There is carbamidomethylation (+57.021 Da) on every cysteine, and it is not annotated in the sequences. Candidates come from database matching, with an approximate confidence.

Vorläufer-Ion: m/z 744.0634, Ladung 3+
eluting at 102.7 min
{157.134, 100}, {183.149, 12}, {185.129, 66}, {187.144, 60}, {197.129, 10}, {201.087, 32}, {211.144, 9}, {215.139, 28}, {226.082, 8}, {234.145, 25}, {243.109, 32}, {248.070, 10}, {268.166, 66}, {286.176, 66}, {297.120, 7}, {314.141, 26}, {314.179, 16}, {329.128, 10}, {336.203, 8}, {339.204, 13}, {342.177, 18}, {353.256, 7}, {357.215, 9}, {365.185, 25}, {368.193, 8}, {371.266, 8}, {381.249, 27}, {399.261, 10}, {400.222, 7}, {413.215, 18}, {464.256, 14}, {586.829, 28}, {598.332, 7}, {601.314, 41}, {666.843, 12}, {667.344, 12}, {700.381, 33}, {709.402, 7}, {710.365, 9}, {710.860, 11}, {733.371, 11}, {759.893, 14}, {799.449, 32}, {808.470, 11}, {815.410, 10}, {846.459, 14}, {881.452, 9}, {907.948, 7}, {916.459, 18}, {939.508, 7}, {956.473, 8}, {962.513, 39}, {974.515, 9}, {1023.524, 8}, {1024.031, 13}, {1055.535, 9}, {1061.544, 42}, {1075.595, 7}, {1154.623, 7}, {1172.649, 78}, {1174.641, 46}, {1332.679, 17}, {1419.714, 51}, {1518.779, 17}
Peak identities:
ion	m/z
y2 +SK	234.145
y3 +M	365.185
y4 +V	464.256
y5 +H	601.314
y6 +V	700.381
y7 +V	799.449
y8 +Y	962.513
y9 +L	1075.595
y10 +P	1172.649
y10(2+)	586.829
y11 +C	1332.679
y11(2+)	666.843
y12 +S	1419.714
y12(2+)	710.365
y13 +V	1518.779
y13(2+)	759.893
y16(2+) +ANQ	916.459
y18(2+) +TI	1023.524
b2 +AI	185.129
b3 +T	286.176
b4 +I	399.261
y6-NH3(2+)	342.177
y14-NH3(2+)	815.410
y16-NH3(2+)	907.948
b3-H2O	268.166
b4-H2O	381.249
a2	157.134
a4	371.266
internal PL-CO	183.149
internal IT-CO	187.144
internal IT-H2O	197.129
internal PL	211.144
internal IT	215.139
internal NQ	243.109
internal SC	248.070
internal VVH	336.203
internal TIAN	400.222
internal ANQV	413.215
internal PLYVVH	709.402
y11(2+) isotope	667.344
y12(2+) isotope	710.860
y18(2+) isotope	1024.031
Sequence: AITIANQVSCPLYVVHVMSK
ID confidence: secure
Modified residues: only the fixed ones
Monoisotopic mass: 2229.1650 Da
Mass error: +1.5 ppm
Matched intensity: 77%
Backbone bonds with an ion: 15 of 19
From protein: dihydropyrimidinase (NEMVEDRAFT_v1g161336, A7RPQ7)
Taxon: Nematostella vectensis
Order not shown by the fragments: A1-I2, A5-Q7, S19-K20

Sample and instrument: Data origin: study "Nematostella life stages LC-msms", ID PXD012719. The sample was obtained from Nematostella vectensis. Peptides were generated by digestion with trypsin. Acquired on Q Exactive with HCD.